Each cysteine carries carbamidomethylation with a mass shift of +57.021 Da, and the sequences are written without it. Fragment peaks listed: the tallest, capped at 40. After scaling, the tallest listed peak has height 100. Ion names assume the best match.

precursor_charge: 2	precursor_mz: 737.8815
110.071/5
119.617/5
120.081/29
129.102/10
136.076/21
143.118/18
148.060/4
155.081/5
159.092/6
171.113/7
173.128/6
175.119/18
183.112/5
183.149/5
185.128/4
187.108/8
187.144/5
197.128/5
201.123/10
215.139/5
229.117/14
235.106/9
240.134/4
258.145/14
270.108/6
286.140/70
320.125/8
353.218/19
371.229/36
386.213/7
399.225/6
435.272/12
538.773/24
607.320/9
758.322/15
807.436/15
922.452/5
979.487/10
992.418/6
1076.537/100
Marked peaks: y1 +R at 175.119; y3 +FL at 435.272; y5 +GD at 607.320; y7 +SL at 807.436; y9 +GD at 979.487; y10 +P at 1076.537; y10(2+) at 538.773; b2 +IN[Deamidated] at 229.117; b3 +G at 286.140; b4 +I at 399.225; a2 at 201.123; a3 at 258.145; a4 at 371.229; GI-CO internal at 143.118; PG internal at 155.081; GI internal at 171.113; PGD internal at 270.108; GDF internal at 320.125; Imm-F at 120.081
Ranked matches: {"IN[Deamidated]GIPGDSLGDFLR": "98%"}
Modifications: deamidation on N2 | Molecular formula: C65H103N17O22 | Precursor error: +1.4 ppm | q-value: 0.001 | Precursor neutral mass: 1473.748 Da | Stretches of unproven order: I1-N2, G6-D7, S8-L9, G10-D11, F12-L13

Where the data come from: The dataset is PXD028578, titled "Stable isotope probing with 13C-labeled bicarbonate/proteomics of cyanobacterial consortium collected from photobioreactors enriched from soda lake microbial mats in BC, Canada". Biological source: Phormidium sp. OSCR. Sample conditions: material: cell pellet; treatment: 13C-bicarbonate (2% 13C); setting: stirred photobioreactor, 16:8 h light:dark. The proteins had been digested by trypsin. The measurements used Q Exactive as the mass spectrometer and HCD for fragmentation.